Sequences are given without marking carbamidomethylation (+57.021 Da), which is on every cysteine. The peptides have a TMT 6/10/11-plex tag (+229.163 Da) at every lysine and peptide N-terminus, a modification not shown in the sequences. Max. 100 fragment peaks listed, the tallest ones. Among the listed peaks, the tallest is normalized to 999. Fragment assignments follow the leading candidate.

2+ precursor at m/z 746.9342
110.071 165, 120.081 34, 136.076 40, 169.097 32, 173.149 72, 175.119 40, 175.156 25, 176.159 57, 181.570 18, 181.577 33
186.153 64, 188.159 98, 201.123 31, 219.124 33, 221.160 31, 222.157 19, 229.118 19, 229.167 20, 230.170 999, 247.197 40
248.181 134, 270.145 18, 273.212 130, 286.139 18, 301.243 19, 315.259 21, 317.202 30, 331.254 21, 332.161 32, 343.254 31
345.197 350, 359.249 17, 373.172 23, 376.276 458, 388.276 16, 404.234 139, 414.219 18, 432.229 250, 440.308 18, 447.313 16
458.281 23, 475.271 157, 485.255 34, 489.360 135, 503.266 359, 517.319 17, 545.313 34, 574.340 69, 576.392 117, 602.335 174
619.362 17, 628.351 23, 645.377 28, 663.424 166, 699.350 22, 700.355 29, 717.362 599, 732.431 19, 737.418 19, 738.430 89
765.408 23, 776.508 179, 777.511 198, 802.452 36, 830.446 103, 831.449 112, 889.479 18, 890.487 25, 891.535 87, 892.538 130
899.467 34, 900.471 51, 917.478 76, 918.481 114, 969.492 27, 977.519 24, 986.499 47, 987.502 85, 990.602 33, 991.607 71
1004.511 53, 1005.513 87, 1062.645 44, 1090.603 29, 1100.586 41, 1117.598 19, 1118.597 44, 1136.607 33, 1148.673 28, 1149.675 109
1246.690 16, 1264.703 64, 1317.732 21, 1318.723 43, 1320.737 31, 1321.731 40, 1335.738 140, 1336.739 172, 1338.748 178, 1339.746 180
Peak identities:
376.28 → y1 +K
489.36 → y2 +L
576.39 → y3 +S
663.42 → y4 +S
776.51 → y5 +L
891.54 → y6 +D
990.60 → y7 +V
1148.67 → y9 +SA
345.20 → b1 +D
432.23 → b2 +S
503.27 → b3 +A
602.34 → b4 +V
717.36 → b5 +D
830.45 → b6 +L
917.48 → b7 +S
1004.51 → b8 +S
1117.60 → b9 +L
359.25 → y1-NH3
414.22 → b2-H2O
485.26 → b3-H2O
699.35 → b5-H2O
899.47 → b7-H2O
986.50 → b8-H2O
317.20 → a1
404.23 → a2
475.27 → a3
574.34 → a4
802.45 → a6
889.48 → a7
201.12 → internal LS
229.12 → internal DL
286.14 → internal AVD
373.17 → internal SAVD
230.17 → intact tag
Likeliest peptide: DSAVDLSSLK (prob. 99%)
PTMs: only the fixed ones
Elemental formula: C59[13C]8H115N13[15N]2O22
Explained intensity: 57%
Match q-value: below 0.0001
Source protein: Protein bassoon (Bsn, O88737)
Protein positions: 2016-2025
Species: Mus musculus
Precursor neutral mass: 1491.854 Da
Residues whose order the peaks leave open: none

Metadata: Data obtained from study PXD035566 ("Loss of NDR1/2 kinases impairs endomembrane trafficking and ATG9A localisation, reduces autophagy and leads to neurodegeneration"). The analysed material came from Mus musculus. Recorded for this sample: strain: C57BL/6J background; material: hippocampus; time: postnatal day 20; extract: total proteome (phospho-enrichment flow-through), high-pH reversed-phase fraction; tmt mix: 5 control and 5 Ndr1/2 double knockout hippocampi; fraction: high-pH fraction 4. The digestion used trypsin. Acquired on Orbitrap Eclipse with HCD.